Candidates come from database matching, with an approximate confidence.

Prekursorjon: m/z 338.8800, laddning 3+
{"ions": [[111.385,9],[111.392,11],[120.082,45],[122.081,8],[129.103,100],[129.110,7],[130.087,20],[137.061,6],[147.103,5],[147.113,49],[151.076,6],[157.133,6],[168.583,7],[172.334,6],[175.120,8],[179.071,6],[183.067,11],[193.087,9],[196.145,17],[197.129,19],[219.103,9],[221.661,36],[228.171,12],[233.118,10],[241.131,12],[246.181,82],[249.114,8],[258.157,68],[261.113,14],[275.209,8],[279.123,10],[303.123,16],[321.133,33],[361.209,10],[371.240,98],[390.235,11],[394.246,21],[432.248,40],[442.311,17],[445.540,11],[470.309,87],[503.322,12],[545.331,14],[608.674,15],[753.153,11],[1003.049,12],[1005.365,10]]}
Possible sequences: {"TRIVLADVK": "very likely"}
Monoisotopic mass: 1013.6233 Da
Error: -5.1 ppm
Cleavages seen: 7 of 8
From protein: RNA-binding protein PNO1 (PNO1, Q9NRX1)
Neutral mass: 1013.618 Da
Residues the ladder does not order: T1-R2
Annotated peaks:
ion	m/z
y1	147.113
y2	246.181
y3	361.209
y4	432.248
y5	545.331
b2	258.157
b3	371.240
b4	470.309
y1-H2O	129.103
y1-NH3	130.087
y2-H2O	228.171
b2-NH3	241.131
a4	442.311

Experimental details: Sample from Homo sapiens. Proteins were subjected to digestion with trypsin. The experiment used HCD for fragmentation.